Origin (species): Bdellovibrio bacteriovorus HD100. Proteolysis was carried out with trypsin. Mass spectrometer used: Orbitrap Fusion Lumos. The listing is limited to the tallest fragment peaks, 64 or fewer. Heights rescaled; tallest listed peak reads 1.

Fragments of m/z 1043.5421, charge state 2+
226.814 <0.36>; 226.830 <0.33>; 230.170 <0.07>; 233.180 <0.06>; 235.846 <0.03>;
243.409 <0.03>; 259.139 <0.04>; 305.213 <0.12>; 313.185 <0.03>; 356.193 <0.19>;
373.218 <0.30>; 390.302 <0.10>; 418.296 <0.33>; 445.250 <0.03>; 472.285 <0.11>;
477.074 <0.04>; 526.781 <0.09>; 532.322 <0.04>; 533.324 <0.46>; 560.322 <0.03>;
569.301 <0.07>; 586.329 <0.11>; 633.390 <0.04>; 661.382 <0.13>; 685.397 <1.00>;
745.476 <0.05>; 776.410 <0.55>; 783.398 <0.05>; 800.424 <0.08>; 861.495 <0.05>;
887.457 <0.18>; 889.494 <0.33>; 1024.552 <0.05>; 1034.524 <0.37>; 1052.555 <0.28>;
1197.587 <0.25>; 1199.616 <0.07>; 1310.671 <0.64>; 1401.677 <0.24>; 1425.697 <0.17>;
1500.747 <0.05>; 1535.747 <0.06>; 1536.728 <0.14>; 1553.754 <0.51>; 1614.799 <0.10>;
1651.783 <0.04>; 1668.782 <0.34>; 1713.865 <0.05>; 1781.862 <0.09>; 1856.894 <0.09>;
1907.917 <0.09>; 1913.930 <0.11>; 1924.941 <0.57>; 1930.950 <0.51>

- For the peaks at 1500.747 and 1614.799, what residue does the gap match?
  A gap of 114.052 fits asparagine (N), residue mass 114.043.

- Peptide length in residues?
  Number of residues: 15.

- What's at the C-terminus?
  Arginine, i.e. R.

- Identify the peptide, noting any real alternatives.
  [+304.2071]-LDQDLYFSDVNVPTR
Match confidence: 99%
Close rivals: none

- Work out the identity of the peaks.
  259.139 (y2-NH3), 305.213 (cleaved tag), 313.185 (internal VNV), 356.193 (y3-NH3), 373.218 (y3), 390.302 (a1), 418.296 (b1), 472.285 (y4), 533.324 (b2), 569.301 (y5-NH3), 586.329 (y5), 633.390 (a3), 661.382 (b3), 685.397 (y6), 776.410 (b4), 783.398 (y7-NH3), 800.424 (y7), 861.495 (a5), 887.457 (y8), 889.494 (b5), 1034.524 (y9), 1052.555 (b6), 1197.587 (y10), 1199.616 (b7), 1310.671 (y11), 1401.677 (b9), 1425.697 (y12), 1500.747 (b10), 1535.747 (y13-H2O), 1536.728 (y13-NH3), 1553.754 (y13), 1614.799 (b11), 1668.782 (y14), 1713.865 (b12)

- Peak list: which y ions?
  y3, y4, y5, y6, y7, y8, y9, y10, y11, y12, y13 and y14.

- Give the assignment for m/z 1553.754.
  The m/z 1553.754 peak is y13, meaning the last 13 residues (QDLYFSDVNVPTR), charge 1+.

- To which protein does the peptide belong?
  PA14 domain-containing protein (Bd3184, Q6MIH4), residues 107 to 121.

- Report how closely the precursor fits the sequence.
  The expected m/z is 1043.5424, making the error -0.3 ppm.